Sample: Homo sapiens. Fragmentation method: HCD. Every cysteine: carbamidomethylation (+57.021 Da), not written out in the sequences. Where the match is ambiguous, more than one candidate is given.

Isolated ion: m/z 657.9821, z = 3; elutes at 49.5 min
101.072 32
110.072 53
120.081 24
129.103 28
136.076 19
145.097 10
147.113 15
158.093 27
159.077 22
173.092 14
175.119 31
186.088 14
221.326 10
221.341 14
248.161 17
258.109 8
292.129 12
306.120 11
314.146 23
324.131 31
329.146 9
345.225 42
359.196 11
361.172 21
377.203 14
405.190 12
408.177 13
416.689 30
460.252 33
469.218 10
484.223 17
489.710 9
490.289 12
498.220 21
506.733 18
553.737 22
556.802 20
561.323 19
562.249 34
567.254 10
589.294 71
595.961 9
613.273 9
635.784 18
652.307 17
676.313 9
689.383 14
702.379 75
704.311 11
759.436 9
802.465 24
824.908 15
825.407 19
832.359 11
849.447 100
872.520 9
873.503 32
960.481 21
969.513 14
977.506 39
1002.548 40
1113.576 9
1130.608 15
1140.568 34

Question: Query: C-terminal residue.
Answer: It is arginine (R).

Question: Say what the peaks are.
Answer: immonium Q at 101.072 | immonium H at 110.072 | immonium F at 120.081 | immonium Y at 136.076 | y1-NH3 at 158.093 | a2 at 159.077 | y1 at 175.119 | int QY at 292.129 | b3-H2O at 306.120 | b3 at 324.131 | y3 at 345.225 | b7-NH3^2 at 408.177 | b7^2 at 416.689 | y4 at 460.252 | b8-NH3^2 at 489.710 | b8^2 at 498.220 | b9-NH3^2 at 553.737 | b9^2 at 562.249 | b5 at 567.254 | y5 at 589.294 | y14^3 at 595.961 | b10^2 at 635.784 | parent-NH3^3 at 652.307 | a6 at 676.313 | y6 at 702.379 | b6 at 704.311 | y13^2 at 824.908 | y13^2 M+1 at 825.407 | y7 at 849.447 | y8-NH3 at 960.481 | y8 at 977.506 | y9 at 1140.568

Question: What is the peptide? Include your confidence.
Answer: N[Deamidated]AHKDHQYQFLEDAVR, probability 99%